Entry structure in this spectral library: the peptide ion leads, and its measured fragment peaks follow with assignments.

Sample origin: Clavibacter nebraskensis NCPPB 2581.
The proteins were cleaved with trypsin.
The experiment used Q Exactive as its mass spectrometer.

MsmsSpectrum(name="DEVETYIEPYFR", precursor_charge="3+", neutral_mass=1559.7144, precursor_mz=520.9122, mz=[136.075,175.118,217.083,229.119,233.128,245.076,261.124,269.100,269.136,275.125,291.655,299.062,301.060,305.162,312.155,320.110,322.188,344.144,376.152,416.035,423.190,462.187,485.251,491.182,556.224,561.300,565.282,574.232,582.303,620.219,660.372,693.338,711.345,719.296,824.432], intensity=[2,2,3,1,1,5,1,3,10,2,7,5,1,2,2,4,4,4,1,2,1,1,10,1,14,5,5,3,100,2,3,10,29,7,10], ann=["imm(Y)","y1","a2","internal EV","internal PY-28","b2","internal PY","","","","y4(2+)","","","y2-17","","","y2","b3","","","","","y3","","b5-18","","y4-17","b5","y4","","","y5-18","y5","","y6"])
Match confidence: 99%